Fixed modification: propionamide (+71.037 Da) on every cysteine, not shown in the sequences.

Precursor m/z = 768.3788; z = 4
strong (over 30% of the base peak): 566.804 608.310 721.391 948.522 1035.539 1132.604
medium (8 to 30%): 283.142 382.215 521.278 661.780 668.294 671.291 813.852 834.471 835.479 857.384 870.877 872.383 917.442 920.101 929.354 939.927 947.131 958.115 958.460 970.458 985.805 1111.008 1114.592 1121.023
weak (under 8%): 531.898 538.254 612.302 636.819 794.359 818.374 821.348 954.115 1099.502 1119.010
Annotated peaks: 283.14 -> internal-PGQ | 521.28 -> y4 | 566.80 -> y11++ | 608.31 -> y5 | 721.39 -> y6 | 834.47 -> y7 | 948.52 -> y9 | 958.12 -> y25+++ | 1035.54 -> y10 | 1114.59 -> y11-H2O | 1119.01 -> b20++ | 1132.60 -> y11
First choice: VVVCQEHSCKPGQVCQPSGGILSCVTK
ID confidence: fairly high, 90%
Mods: only the fixed ones | Formula: C128H216N38O41S4 | Calculated monoisotopic mass: 3069.4868 Da | Mass error: -0.2 ppm | Bond coverage: 8 of 26 | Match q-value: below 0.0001 | Organism: Homo sapiens

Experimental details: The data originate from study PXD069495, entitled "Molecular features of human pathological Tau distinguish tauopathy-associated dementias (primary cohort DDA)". Sample from Homo sapiens. Conditions of this sample: material: cerebral cortex; clinical group: Alzheimer disease; extract: sarkosyl-insoluble fraction. Cleavage enzyme: trypsin. What were the spectra measured on? timsTOF Pro.